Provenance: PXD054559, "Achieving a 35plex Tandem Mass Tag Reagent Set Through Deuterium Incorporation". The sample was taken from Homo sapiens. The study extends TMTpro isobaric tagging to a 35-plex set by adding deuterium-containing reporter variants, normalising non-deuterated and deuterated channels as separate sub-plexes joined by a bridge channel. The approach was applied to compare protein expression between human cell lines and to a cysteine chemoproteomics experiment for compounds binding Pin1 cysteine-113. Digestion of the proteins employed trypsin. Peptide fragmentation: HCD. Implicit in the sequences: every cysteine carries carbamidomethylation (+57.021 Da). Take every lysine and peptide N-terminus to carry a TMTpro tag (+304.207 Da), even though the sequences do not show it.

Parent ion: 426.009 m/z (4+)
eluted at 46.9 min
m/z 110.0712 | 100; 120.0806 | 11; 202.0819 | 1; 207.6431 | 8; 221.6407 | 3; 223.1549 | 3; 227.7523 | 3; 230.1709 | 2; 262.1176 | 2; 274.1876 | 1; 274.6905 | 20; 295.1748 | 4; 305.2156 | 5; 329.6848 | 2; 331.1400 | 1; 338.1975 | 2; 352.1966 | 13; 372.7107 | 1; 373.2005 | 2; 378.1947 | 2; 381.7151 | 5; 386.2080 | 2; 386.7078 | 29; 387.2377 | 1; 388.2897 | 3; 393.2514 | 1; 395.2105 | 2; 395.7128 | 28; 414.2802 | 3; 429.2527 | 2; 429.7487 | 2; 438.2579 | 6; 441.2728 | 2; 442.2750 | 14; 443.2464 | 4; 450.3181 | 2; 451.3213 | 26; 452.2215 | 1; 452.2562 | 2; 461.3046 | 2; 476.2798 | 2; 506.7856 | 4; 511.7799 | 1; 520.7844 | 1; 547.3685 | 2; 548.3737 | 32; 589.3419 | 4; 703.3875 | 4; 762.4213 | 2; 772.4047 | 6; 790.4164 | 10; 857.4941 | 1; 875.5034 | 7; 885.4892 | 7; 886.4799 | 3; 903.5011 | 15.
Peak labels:
ion	m/z
y1+ +K	451.3213
y2+ +P	548.3737
y2++	274.6905
b1+ +H	442.2750
b1++	221.6407
b2+ +F	589.3419
b2++	295.1748
b3+ +N	703.3875
b3++	352.1966
b4+ +S	790.4164
b4++	395.7128
b5+ +L	903.5011
b5++	452.2562
b6++ +H	520.7844
b4-H2O+	772.4047
b4-H2O++	386.7078
b5-H2O+	885.4892
b5-NH3+	886.4799
b5-H2O++	443.2464
b6-H2O++	511.7799
a1+	414.2802
a4+	762.4213
a5+	875.5034
NS internal	202.0819
FN internal	262.1176
immonium H	110.0712
immonium F	120.0806
tag ion	305.2156
ID: HFNSLHIPK, probability 99%
PTMs: only the fixed ones
Molecular formula: C67[13C]14H127N17[15N]4O18
Theoretical neutral mass: 1700.0019 Da
Bond coverage: 8 of 8
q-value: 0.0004
From protein: Ribosome biogenesis protein BMS1 homolog (BMS1, Q14692)
Protein positions: 1160-1168
Precursor neutral mass: 1700.007 Da
Order not shown by the fragments: none